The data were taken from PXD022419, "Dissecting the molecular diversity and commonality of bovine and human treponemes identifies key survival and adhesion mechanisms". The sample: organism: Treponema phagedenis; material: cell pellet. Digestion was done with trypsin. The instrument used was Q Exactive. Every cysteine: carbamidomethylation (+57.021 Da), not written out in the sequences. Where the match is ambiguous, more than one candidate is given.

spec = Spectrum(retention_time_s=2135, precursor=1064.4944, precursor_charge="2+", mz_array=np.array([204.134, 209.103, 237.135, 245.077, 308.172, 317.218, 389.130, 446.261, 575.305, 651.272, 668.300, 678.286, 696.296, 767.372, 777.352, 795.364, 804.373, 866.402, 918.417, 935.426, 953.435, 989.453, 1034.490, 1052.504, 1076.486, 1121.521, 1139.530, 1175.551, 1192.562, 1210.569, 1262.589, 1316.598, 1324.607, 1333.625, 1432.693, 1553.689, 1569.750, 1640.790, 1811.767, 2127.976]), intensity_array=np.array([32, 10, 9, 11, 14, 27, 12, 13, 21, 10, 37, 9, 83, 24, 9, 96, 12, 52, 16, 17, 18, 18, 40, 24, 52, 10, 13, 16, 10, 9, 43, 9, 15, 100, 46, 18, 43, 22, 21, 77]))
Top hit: GSDEVAHVASVSANNDEEIGK
Estimated probability: 99%
Modifications: none | Formula: C86H138N26O37 | Theoretical neutral mass: 2126.9716 Da
Peaks accounted for: {"204.134": "y2", "209.103": "int. AH", "237.135": "int. HV", "245.077": "int. DE", "308.172": "int. VAH", "317.218": "y3", "389.130": "b4", "446.261": "y4", "575.305": "y5", "668.300": "a7", "678.286": "b7-H2O", "696.296": "b7", "767.372": "a8", "777.352": "b16++", "795.364": "b8", "804.373": "y7", "866.402": "b9", "918.417": "y8", "935.426": "b10-H2O", "953.435": "b10", "989.453": "y9", "1034.490": "b11-H2O", "1052.504": "b11", "1076.486": "y10", "1121.521": "b12-H2O", "1139.530": "b12", "1175.551": "y11", "1192.562": "b13-H2O", "1210.569": "b13", "1262.589": "y12", "1316.598": "y13-NH3", "1324.607": "b14", "1333.625": "y13", "1432.693": "y14", "1553.689": "b16", "1569.750": "y15", "1640.790": "y16", "1811.767": "b18", "2127.976": "precursor"}